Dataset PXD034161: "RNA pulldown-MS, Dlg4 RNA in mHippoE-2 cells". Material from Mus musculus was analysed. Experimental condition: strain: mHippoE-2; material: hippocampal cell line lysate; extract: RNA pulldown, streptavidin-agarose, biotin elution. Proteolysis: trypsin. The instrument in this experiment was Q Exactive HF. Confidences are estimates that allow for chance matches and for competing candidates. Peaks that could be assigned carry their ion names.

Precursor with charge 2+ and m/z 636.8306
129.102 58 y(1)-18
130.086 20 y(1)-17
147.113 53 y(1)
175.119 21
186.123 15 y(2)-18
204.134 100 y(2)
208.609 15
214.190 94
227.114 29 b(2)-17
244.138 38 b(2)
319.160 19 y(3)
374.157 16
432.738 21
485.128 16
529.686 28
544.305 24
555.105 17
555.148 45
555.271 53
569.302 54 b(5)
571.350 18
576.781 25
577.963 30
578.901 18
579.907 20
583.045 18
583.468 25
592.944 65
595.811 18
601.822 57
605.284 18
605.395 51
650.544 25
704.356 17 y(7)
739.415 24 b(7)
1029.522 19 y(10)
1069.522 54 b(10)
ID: SRPLN[Deamidated]AVSQDGK, probability 0.98
Elemental formula: C52H89N17O20; Calculated monoisotopic mass: 1271.6470 Da; Mass error: -0.3 ppm; Matched intensity: 40%; Cleavages seen: 6 of 11; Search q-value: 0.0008; Observed mass: 1271.647 Da; Stretches of unproven order: S1-R2, P3-N5, A6-V7, S8-Q9